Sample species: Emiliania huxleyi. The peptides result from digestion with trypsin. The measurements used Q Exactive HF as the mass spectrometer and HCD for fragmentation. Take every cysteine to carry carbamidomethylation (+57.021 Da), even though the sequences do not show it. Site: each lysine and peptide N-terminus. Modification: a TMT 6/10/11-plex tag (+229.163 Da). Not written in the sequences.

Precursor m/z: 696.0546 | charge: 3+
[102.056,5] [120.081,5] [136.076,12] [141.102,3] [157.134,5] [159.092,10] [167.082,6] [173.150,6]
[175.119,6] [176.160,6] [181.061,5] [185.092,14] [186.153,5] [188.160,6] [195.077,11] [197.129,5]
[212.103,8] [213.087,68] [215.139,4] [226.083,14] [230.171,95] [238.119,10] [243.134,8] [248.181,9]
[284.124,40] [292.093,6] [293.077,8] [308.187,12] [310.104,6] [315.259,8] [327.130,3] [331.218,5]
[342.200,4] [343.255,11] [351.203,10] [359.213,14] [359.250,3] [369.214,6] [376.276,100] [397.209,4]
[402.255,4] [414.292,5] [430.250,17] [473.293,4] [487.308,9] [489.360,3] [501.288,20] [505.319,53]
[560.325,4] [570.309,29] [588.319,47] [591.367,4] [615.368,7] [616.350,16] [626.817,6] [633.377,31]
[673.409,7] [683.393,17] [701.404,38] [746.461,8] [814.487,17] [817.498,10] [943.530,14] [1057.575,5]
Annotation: 376.276 y(1), 505.319 y(2), 633.377 y(3), 746.461 y(4), 817.498 y(5), 359.213 b(1), 430.250 b(2), 501.288 b(3), 588.319 b(4), 701.404 b(5), 814.487 b(6), 943.530 b(7), 1057.575 b(8), 359.250 y(1)-NH3, 487.308 y(2)-H2O, 615.368 y(3)-H2O, 616.350 y(3)-NH3, 308.187 y(3)-H2O 2+, 570.309 b(4)-H2O, 683.393 b(5)-H2O, 331.218 a(1), 402.255 a(2), 473.293 a(3), 560.325 a(4), 673.409 a(5), 185.092 int PD-CO, 212.103 int NP, 213.087 int PD, 215.139 int LE-CO, 243.134 int LE, 284.124 int PDA, 327.130 int NPD, 397.209 int PDAL, 102.056 immonium E, 230.171 cleaved tag
Possible peptides: {"EAASLLENPDALQEK": "99%"}
Chemical formula: C85[13C]8H154N20[15N]2O31
Monoisotopic mass: 2085.1359 Da
Matched intensity: 79%
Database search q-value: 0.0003
Organism: Emiliania huxleyi
Measured neutral mass: 2085.142 Da
Order not fixed by the main ion series: P9-D10